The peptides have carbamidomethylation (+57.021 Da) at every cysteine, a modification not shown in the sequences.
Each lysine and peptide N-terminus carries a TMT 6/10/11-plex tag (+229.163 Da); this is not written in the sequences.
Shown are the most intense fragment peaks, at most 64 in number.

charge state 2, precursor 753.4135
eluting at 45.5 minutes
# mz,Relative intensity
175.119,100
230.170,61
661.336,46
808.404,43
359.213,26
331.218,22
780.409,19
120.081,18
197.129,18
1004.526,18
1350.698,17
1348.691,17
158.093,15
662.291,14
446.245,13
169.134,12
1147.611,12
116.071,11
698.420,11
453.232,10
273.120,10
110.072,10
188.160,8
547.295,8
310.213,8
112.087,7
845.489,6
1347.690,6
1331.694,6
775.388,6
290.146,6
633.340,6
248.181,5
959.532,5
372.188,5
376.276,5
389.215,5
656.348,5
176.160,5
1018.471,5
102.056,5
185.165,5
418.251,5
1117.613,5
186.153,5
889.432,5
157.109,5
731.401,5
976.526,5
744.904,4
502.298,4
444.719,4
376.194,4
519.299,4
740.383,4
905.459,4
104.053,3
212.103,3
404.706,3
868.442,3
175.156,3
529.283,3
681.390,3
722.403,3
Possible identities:
1. ESTNFPVIVDR | near certain
Modified residues: only the fixed ones; Formula: C64[13C]4H109N16[15N]O21; Calculated mass: 1504.8088 Da; Explained intensity: 76%; Cleavages seen: 10 of 10; Source protein: UMP-CMP kinase 2, mitochondrial (Cmpk2, Q3U5Q7); Protein positions: 321-331; Species: Mus musculus; Order not shown by the fragments: none
What each peak is: 175.119: y1+; 290.146: y2+; 389.215: y3+; 502.298: y4+; 698.420: y6+; 845.489: y7+; 959.532: y8+; 1147.611: y10+; 359.213: b1+; 446.245: b2+; 547.295: b3+; 661.336: b4+; 808.404: b5+; 905.459: b6+; 1004.526: b7+; 1117.613: b8+; 1331.694: b10+; 157.109: y1-H2O+; 158.093: y1-NH3+; 273.120: y2-NH3+; 372.188: y3-NH3+; 681.390: y6-NH3+; 529.283: b3-H2O+; 331.218: a1+; 418.251: a2+; 519.299: a3+; 633.340: a4+; 780.409: a5+; 976.526: a7+; 744.904: precursor-NH3++; 169.134: int. PV-CO; 197.129: int. PV; 310.213: int. PVI; 102.056: immonium E; 112.087: immonium R-NH3; 120.081: immonium F; 230.170: whole tag

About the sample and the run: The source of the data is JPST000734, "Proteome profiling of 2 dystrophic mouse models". Sample origin: Mus musculus. Recorded for this sample: strain: C57BL/6 background; material: tibialis anterior muscle; health: mixed: healthy and Duchenne muscular dystrophy models; time: 16 weeks of age; multiplexed genotypes: wild type, mdx, mdx52 (3 mice each); fraction: IEF fraction 35. Enzymatic digestion was performed using trypsin. Which instrument and fragmentation? Q Exactive and HCD.